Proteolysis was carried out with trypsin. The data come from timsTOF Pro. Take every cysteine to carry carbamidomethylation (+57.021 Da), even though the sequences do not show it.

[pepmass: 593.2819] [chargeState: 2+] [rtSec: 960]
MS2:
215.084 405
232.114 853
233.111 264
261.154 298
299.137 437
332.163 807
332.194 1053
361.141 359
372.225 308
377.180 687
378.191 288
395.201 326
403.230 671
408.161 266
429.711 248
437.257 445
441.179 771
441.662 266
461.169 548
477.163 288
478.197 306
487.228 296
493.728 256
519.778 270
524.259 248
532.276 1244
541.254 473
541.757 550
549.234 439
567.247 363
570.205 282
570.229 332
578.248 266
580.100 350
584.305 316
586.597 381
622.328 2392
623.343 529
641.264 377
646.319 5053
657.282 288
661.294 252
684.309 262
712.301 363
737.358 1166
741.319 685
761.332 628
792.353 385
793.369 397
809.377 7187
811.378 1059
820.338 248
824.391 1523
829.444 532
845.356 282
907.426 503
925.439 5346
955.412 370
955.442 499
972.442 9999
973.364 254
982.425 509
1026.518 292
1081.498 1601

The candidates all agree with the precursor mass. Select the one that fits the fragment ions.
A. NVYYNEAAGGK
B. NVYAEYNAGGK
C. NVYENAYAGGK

A.

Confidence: very strong
Fragment ions: 261.154: y3; 332.194: y4; 377.180: b3; 403.230: y5; 441.179: internal YYN; 532.276: y6; 646.319: y7; 792.353: y8-17; 809.377: y8; 955.412: y9-17; 972.442: y9; 982.425: b9